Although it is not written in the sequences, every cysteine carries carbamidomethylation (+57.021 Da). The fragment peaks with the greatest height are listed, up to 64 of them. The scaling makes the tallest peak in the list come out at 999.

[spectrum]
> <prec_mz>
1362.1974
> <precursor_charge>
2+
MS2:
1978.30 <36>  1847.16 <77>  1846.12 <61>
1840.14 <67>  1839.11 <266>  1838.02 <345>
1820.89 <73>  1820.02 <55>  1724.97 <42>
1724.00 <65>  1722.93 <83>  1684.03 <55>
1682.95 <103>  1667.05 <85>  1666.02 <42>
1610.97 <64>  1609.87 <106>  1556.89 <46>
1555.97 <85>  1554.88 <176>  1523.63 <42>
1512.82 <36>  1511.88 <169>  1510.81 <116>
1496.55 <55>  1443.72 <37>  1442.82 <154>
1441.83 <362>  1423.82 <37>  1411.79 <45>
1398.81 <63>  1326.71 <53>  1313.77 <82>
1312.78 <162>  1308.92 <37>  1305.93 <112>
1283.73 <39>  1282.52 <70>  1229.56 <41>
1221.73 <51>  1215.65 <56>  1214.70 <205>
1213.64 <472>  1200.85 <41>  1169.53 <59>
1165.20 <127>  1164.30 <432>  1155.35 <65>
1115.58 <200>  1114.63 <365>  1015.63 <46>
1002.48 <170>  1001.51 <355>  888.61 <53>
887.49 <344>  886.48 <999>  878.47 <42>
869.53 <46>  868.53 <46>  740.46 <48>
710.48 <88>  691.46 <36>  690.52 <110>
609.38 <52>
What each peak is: 690.52 is y6 | 886.48 is y8 | 1001.51 is y9 | 1114.63 is y10 | 1213.64 is y11 | 1312.78 is y12 | 1441.83 is y13 | 1554.88 is y14 | 1682.95 is y15 | 1846.12 is y16 | 1164.30 is y21(2+) | 1221.73 is y22(2+) | 1305.93 is y24(2+) | 609.38 is b6 | 710.48 is b7 | 878.47 is b9 | 1169.53 is b11 | 1411.79 is b13 | 1510.81 is b14 | 1609.87 is b15 | 1722.93 is b16 | 1838.02 is b17 | 868.53 is y8-H2O | 869.53 is y8-NH3 | 1423.82 is y13-H2O | 1666.02 is y15-NH3 | 1820.02 is b17-H2O | 1820.89 is b17-NH3 | 691.46 is y6 iso1 | 887.49 is y8 iso1 | 1002.48 is y9 iso1 | 1115.58 is y10 iso1 | 1214.70 is y11 iso1 | 1313.77 is y12 iso1 | 1442.82 is y13 iso1 | 1555.97 is y14 iso1 | 1610.97 is b15 iso1 | 1684.03 is y15 iso1 | 1724.00 is b16 iso1 | 1839.11 is b17 iso1 | 1847.16 is y16 iso1
Match: LPADPDTPAYQIEVVLDPVSQEAQK (prob. 0.99)
Modifications: none
Formula: C121H191N29O42
Theoretical neutral mass: 2722.3701 Da

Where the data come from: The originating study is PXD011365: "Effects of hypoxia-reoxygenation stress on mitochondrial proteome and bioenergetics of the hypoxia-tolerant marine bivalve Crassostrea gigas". The origin of the sample is Magallana gigas. Experimental condition: material: gill mitochondria; extract: phosphoprotein-enriched mitochondrial proteins. The protein sample was treated with trypsin for digestion. Low-resolution MS/MS; allow 0.5 m/z on fragment masses.